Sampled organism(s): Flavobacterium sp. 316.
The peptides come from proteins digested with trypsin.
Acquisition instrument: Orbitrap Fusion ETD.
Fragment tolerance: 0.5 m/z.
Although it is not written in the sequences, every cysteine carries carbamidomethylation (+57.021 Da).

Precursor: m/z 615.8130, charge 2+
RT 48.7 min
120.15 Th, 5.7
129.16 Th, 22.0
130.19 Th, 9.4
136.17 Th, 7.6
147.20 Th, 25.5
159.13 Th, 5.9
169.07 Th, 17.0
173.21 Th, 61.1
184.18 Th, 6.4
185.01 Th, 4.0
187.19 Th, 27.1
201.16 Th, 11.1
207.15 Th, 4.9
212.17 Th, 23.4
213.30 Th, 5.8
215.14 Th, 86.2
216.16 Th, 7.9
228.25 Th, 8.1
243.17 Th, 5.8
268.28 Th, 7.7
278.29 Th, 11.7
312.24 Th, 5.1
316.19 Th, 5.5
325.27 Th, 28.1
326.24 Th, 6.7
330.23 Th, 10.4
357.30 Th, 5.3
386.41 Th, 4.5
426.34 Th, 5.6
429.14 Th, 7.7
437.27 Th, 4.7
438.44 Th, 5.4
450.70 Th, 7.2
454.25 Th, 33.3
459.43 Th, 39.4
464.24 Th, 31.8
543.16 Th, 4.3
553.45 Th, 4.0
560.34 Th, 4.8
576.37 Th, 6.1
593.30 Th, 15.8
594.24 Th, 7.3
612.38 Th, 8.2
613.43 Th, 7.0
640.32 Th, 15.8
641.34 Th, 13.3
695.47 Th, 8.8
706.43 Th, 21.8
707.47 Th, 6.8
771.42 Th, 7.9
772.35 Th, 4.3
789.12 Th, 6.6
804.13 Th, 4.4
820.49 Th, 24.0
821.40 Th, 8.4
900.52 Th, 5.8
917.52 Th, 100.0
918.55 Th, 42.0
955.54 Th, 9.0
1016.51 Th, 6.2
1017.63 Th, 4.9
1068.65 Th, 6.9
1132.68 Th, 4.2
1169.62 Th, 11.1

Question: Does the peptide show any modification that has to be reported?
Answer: No, there is none to report.

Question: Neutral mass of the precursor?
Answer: That works out to 1229.611 Da: (m/z − 1.00728) × 2.

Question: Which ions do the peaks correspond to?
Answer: 129.16 is y1-18, 147.20 is y1, 159.13 is imm(W), 187.19 is a2, 215.14 is b2, 278.29 is y2, 459.43 is y7^2+, 464.24 is y3, 576.37 is y4-17, 593.30 is y4, 594.24 is y4 13C, 706.43 is y5, 707.47 is y5 13C, 820.49 is y6, 821.40 is y6 13C, 900.52 is y7-17, 917.52 is y7, 918.55 is y7 13C, 1016.51 is y8, 1017.63 is y8 13C

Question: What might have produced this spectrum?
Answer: VDVPNLEWMK (almost certain, 99%)

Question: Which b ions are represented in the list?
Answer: b2.